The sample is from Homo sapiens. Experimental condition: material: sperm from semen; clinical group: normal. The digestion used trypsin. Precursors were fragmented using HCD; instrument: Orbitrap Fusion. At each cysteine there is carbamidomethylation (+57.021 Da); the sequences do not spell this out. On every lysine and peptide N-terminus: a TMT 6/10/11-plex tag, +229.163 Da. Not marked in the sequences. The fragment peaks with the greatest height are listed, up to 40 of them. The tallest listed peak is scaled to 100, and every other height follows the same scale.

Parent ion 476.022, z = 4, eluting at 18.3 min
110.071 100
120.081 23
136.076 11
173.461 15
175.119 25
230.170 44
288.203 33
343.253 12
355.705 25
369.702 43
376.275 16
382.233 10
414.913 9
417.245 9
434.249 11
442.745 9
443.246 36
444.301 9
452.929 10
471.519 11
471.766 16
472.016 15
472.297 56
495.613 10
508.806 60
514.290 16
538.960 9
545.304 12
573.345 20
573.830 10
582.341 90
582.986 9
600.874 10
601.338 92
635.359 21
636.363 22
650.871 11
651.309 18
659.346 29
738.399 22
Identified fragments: y1 (175.12), y2 (288.20), y3 (417.25), y4 (545.30), y5 (659.35), y6^2 (508.81), y7^2 (582.34), y8^2 (650.87), y8^3 (434.25), b1 (343.25), b2 (472.30), b3 (601.34), b4 (738.40), b4^2 (369.70), b6^3 (414.91), b7^3 (452.93), b8^3 (495.61), y7-17^2 (573.83), a2 (444.30), a3 (573.35), precursor-18^4 (471.52), precursor-17^4 (471.77), imm. H (110.07), imm. F (120.08), cleaved tag (230.17), precursor-17^4+i (472.02)
Sequences that fit:
1. LEEHFKNQELR (firm, 99%)
Modifications: only the fixed ones
Molecular formula: C79[13C]8H139N21[15N]2O24
Calculated mass: 1900.0572 Da
Cleavages seen: 10 of 10
Protein match: Importin-5 (IPO5, O00410)
Taxon: Homo sapiens